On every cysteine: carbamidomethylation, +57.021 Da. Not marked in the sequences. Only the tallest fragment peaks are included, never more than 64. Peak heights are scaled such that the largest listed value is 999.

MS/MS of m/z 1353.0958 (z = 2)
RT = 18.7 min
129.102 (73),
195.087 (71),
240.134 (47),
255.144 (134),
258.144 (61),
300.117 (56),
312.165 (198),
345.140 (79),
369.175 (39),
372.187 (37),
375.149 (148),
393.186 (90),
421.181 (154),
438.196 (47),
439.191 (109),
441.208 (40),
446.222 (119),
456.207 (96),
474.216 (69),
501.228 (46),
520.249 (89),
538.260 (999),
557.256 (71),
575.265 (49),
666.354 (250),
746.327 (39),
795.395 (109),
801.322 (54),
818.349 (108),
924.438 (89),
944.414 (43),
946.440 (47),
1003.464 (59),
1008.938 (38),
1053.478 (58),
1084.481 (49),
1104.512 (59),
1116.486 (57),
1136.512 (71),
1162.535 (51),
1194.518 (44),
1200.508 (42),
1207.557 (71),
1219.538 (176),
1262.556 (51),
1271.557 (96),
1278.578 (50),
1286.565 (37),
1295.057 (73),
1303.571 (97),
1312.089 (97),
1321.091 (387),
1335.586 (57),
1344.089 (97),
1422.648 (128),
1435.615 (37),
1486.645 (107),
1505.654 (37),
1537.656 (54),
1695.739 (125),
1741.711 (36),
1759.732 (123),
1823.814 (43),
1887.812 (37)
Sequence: TSEGVTNEKGTDSQAM[+15.9949]EEEKPEGHV
ID confidence: high
PTMs: oxidation on M16 | Formula: C108H173N31O48S | Calculated monoisotopic mass: 2704.1770 Da | Precursor error: +0.0 ppm | Bonds covered: 19 of 24 | Precursor neutral mass: 2704.177 Da | Order taken from the database: T1-G4, S13-Q14, H24-V25
Fragment annotation: y2+ +HV (255.144) | y3+ +G (312.165) | y4+ +E (441.208) | y5+ +P (538.260) | y6+ +K (666.354) | y7+ +E (795.395) | y8+ +E (924.438) | y9+ +E (1053.478) | y10+ +M[+15.9949] (1200.508) | y11+ +A (1271.557) | y13+ +SQ (1486.645) | y16+ +GTD (1759.732) | y17++ +K (944.414) | y18++ +E (1008.938) | y20++ +TN (1116.486) | b4+ (375.149) | b5+ +V (474.216) | b6+ +T (575.265) | b8+ +NE (818.349) | b9+ +K (946.440) | b10+ +G (1003.464) | b11+ +T (1104.512) | b12+ +D (1219.538) | b15+ +SQA (1505.654) | y5-H2O+ (520.249) | y10-CH4SO+ (1136.512) | y11-CH4SO+ (1207.557) | y13-CH4SO+ (1422.648) | y16-CH4SO+ (1695.739) | y16-H2O+ (1741.711) | y20-CH4SO++ (1084.481) | b3-H2O+ (300.117) | b5-H2O+ (456.207) | b6-H2O+ (557.256) | b8-NH3+ (801.322) | a5+ (446.222) | precursor-CH4SO++ (1321.091) | precursor-H2O++ (1344.089) | internal GH (195.087) | internal EK-H2O (240.134) | internal EK (258.144) | internal TNE (345.140) | internal NEK (372.187) | internal PEGH (421.181)

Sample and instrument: Sample: Homo sapiens. Conditions of this sample: clinical group: histologically normal; time: fetal; material: testis; extract: basic reversed-phase peptide fractionation; method: basic reversed-phase fractionation, LTQ Orbitrap Elite; fraction: 14. MS/MS fragmentation: HCD.